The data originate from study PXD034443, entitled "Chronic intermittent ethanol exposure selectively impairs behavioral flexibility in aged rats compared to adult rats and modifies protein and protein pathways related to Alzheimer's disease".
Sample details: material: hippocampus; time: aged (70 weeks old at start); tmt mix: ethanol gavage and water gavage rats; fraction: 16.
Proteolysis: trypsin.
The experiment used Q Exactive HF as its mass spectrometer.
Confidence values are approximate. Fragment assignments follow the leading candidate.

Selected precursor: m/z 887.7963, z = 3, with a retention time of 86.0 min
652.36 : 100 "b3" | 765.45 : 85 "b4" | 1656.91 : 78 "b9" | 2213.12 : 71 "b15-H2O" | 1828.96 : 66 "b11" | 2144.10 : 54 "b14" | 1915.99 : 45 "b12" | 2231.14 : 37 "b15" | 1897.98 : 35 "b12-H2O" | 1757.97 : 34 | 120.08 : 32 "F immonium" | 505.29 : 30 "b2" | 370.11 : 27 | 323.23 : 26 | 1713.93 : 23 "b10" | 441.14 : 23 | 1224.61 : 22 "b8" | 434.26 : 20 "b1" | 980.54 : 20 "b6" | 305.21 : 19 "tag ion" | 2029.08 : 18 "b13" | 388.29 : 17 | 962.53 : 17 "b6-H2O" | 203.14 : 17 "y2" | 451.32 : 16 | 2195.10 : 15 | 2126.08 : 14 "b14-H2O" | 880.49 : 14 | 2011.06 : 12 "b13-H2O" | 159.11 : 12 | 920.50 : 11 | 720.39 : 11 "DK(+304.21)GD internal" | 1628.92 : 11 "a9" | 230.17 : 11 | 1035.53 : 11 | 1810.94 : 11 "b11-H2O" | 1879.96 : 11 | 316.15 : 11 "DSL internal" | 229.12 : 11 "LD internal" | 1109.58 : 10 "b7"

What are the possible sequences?
(+304.21)-EAFLNTEDK(+304.21)GDSLDSVEAL
Conf.: almost certain